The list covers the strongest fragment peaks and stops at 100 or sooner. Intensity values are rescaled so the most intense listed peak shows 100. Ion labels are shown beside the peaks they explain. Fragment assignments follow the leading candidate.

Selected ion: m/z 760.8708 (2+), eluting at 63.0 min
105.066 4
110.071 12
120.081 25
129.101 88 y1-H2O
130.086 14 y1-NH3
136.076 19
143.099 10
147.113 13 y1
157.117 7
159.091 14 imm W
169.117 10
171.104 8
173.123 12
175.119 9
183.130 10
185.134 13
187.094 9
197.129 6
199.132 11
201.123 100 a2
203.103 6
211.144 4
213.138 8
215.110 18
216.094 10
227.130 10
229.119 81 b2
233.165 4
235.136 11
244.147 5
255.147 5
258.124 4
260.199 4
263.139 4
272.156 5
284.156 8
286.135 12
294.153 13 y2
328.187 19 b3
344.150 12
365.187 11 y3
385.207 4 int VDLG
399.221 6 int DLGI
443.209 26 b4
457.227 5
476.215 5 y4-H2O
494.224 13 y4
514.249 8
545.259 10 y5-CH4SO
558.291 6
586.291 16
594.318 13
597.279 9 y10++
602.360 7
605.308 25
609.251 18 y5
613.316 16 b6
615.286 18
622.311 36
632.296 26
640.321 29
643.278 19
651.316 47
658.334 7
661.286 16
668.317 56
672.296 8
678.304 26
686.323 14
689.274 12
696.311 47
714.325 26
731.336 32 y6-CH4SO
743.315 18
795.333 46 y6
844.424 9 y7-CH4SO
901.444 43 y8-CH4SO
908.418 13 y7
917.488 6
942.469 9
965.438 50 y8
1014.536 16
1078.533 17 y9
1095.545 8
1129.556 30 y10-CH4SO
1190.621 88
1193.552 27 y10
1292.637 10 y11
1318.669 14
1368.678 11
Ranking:
1. DLVDLGIWDEAM(ox)K (confidence 0.99)
PTMs: oxidation on M12; Theoretical neutral mass: 1519.7228 Da; Precursor error: +2.8 ppm; Matched intensity: 44%; Backbone bonds with an ion: 11 of 12

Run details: Peptides were generated by digestion with trypsin.